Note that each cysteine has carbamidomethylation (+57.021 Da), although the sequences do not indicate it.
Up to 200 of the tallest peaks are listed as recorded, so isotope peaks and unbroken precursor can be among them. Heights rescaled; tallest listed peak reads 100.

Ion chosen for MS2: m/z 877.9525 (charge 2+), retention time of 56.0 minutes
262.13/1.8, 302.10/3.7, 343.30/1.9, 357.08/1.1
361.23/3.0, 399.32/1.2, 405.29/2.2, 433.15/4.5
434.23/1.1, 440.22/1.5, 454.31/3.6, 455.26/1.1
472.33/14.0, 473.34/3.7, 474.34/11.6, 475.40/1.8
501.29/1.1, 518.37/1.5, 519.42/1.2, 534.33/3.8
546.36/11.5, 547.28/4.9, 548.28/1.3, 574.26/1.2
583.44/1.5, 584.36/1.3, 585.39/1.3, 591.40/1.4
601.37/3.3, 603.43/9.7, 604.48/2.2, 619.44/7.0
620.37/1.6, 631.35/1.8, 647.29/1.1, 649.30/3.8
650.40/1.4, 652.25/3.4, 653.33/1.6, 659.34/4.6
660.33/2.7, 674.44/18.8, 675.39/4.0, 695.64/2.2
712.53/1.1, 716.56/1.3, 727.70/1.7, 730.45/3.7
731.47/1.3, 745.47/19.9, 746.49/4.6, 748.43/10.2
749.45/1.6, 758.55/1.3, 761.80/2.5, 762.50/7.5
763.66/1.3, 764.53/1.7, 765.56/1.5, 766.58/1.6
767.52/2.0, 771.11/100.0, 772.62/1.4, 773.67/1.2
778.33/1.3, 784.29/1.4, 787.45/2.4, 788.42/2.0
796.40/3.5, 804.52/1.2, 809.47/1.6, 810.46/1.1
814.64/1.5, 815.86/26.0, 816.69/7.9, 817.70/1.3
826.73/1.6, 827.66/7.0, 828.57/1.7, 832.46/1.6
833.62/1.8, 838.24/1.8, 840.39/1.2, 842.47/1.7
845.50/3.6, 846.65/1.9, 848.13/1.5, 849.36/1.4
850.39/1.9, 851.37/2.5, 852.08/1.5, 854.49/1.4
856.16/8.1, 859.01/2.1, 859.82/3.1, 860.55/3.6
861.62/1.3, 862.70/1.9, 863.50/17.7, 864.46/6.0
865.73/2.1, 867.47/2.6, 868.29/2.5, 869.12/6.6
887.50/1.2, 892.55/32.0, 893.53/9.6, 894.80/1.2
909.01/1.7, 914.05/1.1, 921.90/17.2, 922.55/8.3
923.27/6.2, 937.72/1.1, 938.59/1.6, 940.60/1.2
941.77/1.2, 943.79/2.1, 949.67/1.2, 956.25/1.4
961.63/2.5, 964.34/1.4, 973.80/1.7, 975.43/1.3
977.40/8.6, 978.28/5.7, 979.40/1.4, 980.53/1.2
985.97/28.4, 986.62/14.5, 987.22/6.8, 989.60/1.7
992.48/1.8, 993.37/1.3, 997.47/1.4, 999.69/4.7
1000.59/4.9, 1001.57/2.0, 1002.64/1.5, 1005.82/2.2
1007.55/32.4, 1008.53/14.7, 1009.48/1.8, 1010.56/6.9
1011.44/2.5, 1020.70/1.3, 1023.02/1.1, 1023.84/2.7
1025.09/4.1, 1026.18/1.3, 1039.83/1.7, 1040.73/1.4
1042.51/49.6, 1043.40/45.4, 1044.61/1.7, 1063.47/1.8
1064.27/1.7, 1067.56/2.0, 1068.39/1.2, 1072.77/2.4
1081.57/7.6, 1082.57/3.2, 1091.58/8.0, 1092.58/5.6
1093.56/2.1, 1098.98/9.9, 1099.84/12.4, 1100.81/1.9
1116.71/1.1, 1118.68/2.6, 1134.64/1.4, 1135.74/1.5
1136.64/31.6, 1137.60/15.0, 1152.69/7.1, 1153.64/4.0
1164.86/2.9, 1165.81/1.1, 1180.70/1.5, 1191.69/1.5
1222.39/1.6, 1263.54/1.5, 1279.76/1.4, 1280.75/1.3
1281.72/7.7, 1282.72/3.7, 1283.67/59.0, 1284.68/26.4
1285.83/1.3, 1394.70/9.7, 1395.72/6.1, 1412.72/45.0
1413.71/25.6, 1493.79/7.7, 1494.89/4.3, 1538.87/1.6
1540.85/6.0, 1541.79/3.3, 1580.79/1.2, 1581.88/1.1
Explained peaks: 361.23 is y3 +VSR | 474.34 is y4 +L | 603.43 is y5 +E | 674.44 is y6 +A | 745.47 is y7 +A | 892.55 is y8 +F | 1007.55 is y9 +D | 1136.64 is y10 +E | 1283.67 is y11 +F | 1412.72 is y12 +E | 1540.85 is y13 +K | 771.11 is y13++ | 472.33 is b4 | 619.44 is b5 +F | 748.43 is b6 +E | 863.50 is b7 +D | 1010.56 is b8 +F | 1081.57 is b9 +A | 1152.69 is b10 +A | 1281.72 is b11 +E | 1394.70 is b12 +L | 1493.79 is b13 +V | 1118.68 is y10-H2O | 454.31 is b4-H2O | 601.37 is b5-H2O | 730.45 is b6-H2O | 845.50 is b7-H2O | 869.12 is prec-H2O++ | 473.34 is b4 isotope | 475.40 is y4 isotope | 604.48 is y5 isotope | 620.37 is b5 isotope | 675.39 is y6 isotope | 746.49 is y7 isotope | 749.45 is b6 isotope | 846.65 is b7-H2O isotope | 864.46 is b7 isotope | 893.53 is y8 isotope | 1008.53 is y9 isotope | 1011.44 is b8 isotope | 1082.57 is b9 isotope | 1137.60 is y10 isotope | 1153.64 is b10 isotope | 1282.72 is b11 isotope | 1284.68 is y11 isotope | 1413.71 is y12 isotope | 1494.89 is b13 isotope | 1541.79 is y13 isotope
Sequence: TLKEFEDFAAELVSR, 0.99
PTMs: none
Formula: C79H123N19O26
Calculated mass: 1753.8887 Da
Precursor mass error: +1.0 ppm
Share of listed intensity explained: 54%
Bond coverage: 12 of 14
Protein's organism: Chlamydomonas reinhardtii
Precursor neutral mass: 1753.890 Da
Residues the ladder does not order: T1-L2, S14-R15

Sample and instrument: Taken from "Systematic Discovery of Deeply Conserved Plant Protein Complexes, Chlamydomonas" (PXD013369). Species: Chlamydomonas reinhardtii. Recorded for this sample: run type: fraction series; material: whole cells; fraction: 50. Protein cleavage by trypsin. The method of fragmentation was CID. The fragment scans are low resolution (about ±0.5 m/z).